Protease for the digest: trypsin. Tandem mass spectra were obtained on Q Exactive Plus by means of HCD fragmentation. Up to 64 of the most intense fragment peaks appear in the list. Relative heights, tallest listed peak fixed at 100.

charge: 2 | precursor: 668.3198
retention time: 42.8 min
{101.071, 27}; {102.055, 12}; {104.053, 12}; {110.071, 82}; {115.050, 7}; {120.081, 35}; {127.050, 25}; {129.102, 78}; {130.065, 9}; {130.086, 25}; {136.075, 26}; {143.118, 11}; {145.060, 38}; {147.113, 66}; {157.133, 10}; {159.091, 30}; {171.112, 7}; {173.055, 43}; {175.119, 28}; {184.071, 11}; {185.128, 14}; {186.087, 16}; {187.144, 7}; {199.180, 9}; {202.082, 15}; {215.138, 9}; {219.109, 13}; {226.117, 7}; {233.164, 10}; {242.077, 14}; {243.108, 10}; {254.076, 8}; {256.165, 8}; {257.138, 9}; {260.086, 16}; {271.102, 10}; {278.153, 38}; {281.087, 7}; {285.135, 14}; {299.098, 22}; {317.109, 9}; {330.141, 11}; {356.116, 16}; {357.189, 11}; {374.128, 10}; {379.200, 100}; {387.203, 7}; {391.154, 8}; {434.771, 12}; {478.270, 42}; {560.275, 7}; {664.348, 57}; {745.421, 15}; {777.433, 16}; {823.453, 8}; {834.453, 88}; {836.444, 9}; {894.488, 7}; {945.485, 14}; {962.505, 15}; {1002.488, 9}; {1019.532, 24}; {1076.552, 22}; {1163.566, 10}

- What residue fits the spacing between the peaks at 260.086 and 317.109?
  It works out to 57.023, which fits glycine (G) (residue mass 57.021).

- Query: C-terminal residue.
  Residue: lysine (K).

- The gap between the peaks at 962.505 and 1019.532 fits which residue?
  The distance between the peaks is 57.027, which fits the residue mass of glycine (G), 57.021.

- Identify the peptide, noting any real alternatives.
  GDSGGQGLWVTMK, probability 99%

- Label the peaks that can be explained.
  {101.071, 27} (imm(Q)); {102.055, 12} (none); {104.053, 12} (imm(M)); {110.071, 82} (none); {115.050, 7} (internal GG); {120.081, 35} (none); {127.050, 25} (none); {129.102, 78} (y1-H2O); {130.065, 9} (none); {130.086, 25} (y1-NH3); {136.075, 26} (none); {143.118, 11} (internal GL-CO); {145.060, 38} (a2); {147.113, 66} (y1); {157.133, 10} (none); {159.091, 30} (imm(W)); {171.112, 7} (internal GL); {173.055, 43} (b2); {175.119, 28} (none); {184.071, 11} (internal SGG-H2O); {185.128, 14} (none); {186.087, 16} (internal GQ); {187.144, 7} (none); {199.180, 9} (none); {202.082, 15} (internal SGG); {215.138, 9} (none); {219.109, 13} (none); {226.117, 7} (none); {233.164, 10} (none); {242.077, 14} (b3-H2O); {243.108, 10} (internal GGQ); {254.076, 8} (none); {256.165, 8} (none); {257.138, 9} (none); {260.086, 16} (b3); {271.102, 10} (none); {278.153, 38} (y2); {281.087, 7} (none); {285.135, 14} (none); {299.098, 22} (b4-H2O); {317.109, 9} (b4); {330.141, 11} (internal SGGQ); {356.116, 16} (b5-H2O); {357.189, 11} (internal GLW); {374.128, 10} (b5); {379.200, 100} (y3); {387.203, 7} (internal WVT); {391.154, 8} (none); {434.771, 12} (none); {478.270, 42} (y4); {560.275, 7} (none); {664.348, 57} (y5); {745.421, 15} (none); {777.433, 16} (y6); {823.453, 8} (none); {834.453, 88} (y7); {836.444, 9} (none); {894.488, 7} (none); {945.485, 14} (y8-NH3); {962.505, 15} (y8); {1002.488, 9} (none); {1019.532, 24} (y9); {1076.552, 22} (y10); {1163.566, 10} (none)

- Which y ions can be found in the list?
  y1, y2, y3, y4, y5, y6, y7, y8, y9 and y10.

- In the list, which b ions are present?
  b2, b3, b4 and b5.

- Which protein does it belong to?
  Dedicator of cytokinesis protein 2 (DOCK2, Q92608), residues 372 to 384.

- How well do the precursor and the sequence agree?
  The m/z should be 668.3217 in theory, so the error is -2.9 ppm.